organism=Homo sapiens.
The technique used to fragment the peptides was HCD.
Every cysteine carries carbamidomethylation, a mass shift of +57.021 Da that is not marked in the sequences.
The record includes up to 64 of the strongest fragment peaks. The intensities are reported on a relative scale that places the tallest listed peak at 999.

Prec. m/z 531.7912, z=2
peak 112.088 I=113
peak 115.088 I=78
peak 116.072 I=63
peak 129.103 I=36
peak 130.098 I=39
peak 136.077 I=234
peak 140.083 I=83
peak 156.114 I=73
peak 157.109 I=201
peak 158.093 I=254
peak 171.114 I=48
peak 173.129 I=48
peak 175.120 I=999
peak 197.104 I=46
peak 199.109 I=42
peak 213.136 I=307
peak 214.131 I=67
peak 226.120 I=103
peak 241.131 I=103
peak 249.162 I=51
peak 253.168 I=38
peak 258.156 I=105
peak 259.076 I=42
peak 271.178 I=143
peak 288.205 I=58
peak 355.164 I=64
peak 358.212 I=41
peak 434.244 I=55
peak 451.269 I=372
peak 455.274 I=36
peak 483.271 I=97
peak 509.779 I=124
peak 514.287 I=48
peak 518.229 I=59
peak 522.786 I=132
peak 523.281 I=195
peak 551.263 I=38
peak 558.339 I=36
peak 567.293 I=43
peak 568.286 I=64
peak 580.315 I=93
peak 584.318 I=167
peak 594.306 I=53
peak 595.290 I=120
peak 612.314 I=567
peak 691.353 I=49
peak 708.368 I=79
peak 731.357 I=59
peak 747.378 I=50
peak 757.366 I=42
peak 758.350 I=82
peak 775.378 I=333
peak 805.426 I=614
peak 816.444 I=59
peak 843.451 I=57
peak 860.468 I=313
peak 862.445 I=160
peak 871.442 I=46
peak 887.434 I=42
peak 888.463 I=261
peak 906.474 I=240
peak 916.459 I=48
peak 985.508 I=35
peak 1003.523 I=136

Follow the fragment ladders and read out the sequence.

The precursor's neutral mass is 1061.568 Da, given m/z 531.7912 and charge 2+.

y ladder as read from the C-terminus, with water plus a proton (19.018) as the base:
y1 175.120: +156.102 = R
y2 288.205: +113.085 = L/I
y3 451.269: +163.064 = Y
y4 580.315: +129.046 = E
y5 708.368: +128.053 = Q
y6 805.426: +97.058 = P
y7 906.474: +101.048 = T
Remainder from the last y ion to MH+: 156.10 = R

We read the b series from the N-terminus, starting from a proton (1.007):
b2 258.156: +257.149 = possibly E + K, or R + T
b4 483.271: +225.115 = possibly P + Q
b5 612.314: +129.043 = E
b6 775.378: +163.064 = Y
b7 888.463: +113.085 = L/I
Delta (MH+ - H2O - last b): 156.10 = R

We match the spectrum to RTPQEYLR, calculated mass 1061.562 Da. Telling L from I takes more than these masses.

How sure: 0.99
Peak assignments:
112.088  imm(R-NH3)
136.077  imm(Y)
157.109  y1-H2O
158.093  y1-NH3
171.114  TP-CO internal
175.120  y1
199.109  TP internal
226.120  PQ internal
241.131  b2-NH3
258.156  b2
271.178  y2-NH3
288.205  y2
355.164  PQE internal
434.244  y3-NH3
451.269  y3
455.274  a4
483.271  b4
518.229  PQEY internal
522.786  precursor-H2O++
523.281  precursor-NH3++
580.315  y4
584.318  a5
594.306  b5-H2O
595.290  b5-NH3
612.314  b5
708.368  y5
747.378  a6
757.366  b6-H2O
758.350  b6-NH3
775.378  b6
805.426  y6
860.468  a7
871.442  b7-NH3
888.463  b7
906.474  y7